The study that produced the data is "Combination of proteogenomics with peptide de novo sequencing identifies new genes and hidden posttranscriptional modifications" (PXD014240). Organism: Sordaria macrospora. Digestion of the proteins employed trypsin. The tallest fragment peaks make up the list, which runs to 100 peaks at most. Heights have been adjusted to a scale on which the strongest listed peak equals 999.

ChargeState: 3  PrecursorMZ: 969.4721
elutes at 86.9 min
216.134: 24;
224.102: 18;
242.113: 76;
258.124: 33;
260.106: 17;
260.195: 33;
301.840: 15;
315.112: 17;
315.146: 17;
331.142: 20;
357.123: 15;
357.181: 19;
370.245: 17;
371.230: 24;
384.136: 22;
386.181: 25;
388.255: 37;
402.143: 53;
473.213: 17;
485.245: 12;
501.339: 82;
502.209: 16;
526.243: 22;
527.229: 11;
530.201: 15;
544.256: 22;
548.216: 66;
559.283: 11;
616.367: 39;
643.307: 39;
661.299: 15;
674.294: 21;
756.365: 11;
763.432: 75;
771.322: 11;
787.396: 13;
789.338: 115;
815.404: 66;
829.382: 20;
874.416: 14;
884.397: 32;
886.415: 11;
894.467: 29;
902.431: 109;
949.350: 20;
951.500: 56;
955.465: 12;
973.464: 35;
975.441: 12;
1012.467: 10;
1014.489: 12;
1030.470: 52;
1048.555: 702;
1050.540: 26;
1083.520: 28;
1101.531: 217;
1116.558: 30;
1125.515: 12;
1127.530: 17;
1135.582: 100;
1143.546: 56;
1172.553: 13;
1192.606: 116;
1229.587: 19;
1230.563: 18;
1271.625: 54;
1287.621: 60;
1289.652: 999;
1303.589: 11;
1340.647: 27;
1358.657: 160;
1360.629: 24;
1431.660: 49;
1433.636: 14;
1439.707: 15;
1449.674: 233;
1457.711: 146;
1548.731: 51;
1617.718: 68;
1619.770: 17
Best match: SKGWAN[Deamidated]GLSAGAWAVC[Carbamidomethyl]PGSPGMFDIQIK
Est. probability: 90%
Chemical formula: C130H196N34O38S2 | Calculated mass: 2905.3891 Da | Cleavages seen: 19 of 27 | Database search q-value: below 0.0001 | Protein match: Uncharacterized protein (SMACR_12071, A0A8S8ZY69) | Location: 531-558 | Taxon: Sordaria macrospora | Neutral mass: 2905.394 Da | Residues the ladder does not order: S1-K2, G3-L8, G11-A12, I27-K28
Fragment annotation: b2 216.134, int PGS-H2O 224.102, int PGS 242.113, int WA 258.124, int VC[Carbamidomethyl] 260.106, y2 260.195, int C[Carbamidomethyl]PG 315.112, int GWA 315.146, int AVC[Carbamidomethyl] 331.142, y3-H2O 370.245, y3-NH3 371.230, int AGAW 386.181, y3 388.255, int C[Carbamidomethyl]PGS 402.143, y4 501.339, int PGSPGM 527.229, int PGMFD 548.216, y10-H2O(2+) 559.283, y5 616.367, int PGMFDI 661.299, y6 763.432, b8 815.404, b18(2+) 886.415, y7 894.467, b9 902.431, y8 951.500, b10-H2O 955.465, b10 973.464, b11-H2O 1012.467, y9 1048.555, b12-H2O 1083.520, b12 1101.531, y10 1135.582, y11 1192.606, y12-H2O 1271.625, b13 1287.621, y12 1289.652, b14-H2O 1340.647, b14 1358.657, y13-H2O 1431.660, b15-H2O 1439.707, y13 1449.674, b15 1457.711, y14 1548.731, b16 1617.718, y15 1619.770